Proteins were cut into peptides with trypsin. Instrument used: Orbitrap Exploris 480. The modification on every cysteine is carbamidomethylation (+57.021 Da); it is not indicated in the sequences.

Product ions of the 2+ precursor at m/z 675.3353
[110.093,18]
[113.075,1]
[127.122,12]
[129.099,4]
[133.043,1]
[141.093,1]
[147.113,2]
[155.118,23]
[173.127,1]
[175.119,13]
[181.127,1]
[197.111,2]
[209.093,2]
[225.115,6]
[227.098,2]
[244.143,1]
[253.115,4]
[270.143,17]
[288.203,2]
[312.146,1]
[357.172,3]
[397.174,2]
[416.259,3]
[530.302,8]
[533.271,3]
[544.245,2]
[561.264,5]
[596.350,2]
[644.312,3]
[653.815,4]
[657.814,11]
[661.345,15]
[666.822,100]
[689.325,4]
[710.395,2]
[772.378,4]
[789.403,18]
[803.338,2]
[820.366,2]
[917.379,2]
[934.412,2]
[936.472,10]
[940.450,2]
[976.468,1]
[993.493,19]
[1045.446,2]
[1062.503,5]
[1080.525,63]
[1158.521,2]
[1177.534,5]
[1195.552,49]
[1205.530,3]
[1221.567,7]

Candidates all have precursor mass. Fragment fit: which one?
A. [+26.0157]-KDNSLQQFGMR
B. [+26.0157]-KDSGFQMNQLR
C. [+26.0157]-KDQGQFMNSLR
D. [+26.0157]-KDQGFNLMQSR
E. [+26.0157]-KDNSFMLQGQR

[+26.0157]-KDSGFQMNQLR, candidate B. b and y ions matched to peaks: 5 for A, 17 for B, 6 for C, 5 for D and 5 for E.

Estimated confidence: very likely, 90%
Fragment ions: a1 127.12, b1 155.12, y1 175.12, b2-NH3 253.12, b2 270.14, y2 288.20, b3 357.17, b4-NH3 397.17, y3 416.26, y4 530.30, a5 533.27, b5-NH3 544.25, b5 561.26, y5-NH3 644.31, y5 661.35, prec-NH3++ 666.82, b6 689.33, y6-NH3 772.38, y6 789.40, b7-NH3 803.34, b7 820.37, b8-NH3 917.38, b8 934.41, y7 936.47, y8-NH3 976.47, y8 993.49, b9-NH3 1045.45, y9 1080.53, b10-NH3 1158.52, y10-H2O 1177.53, y10 1195.55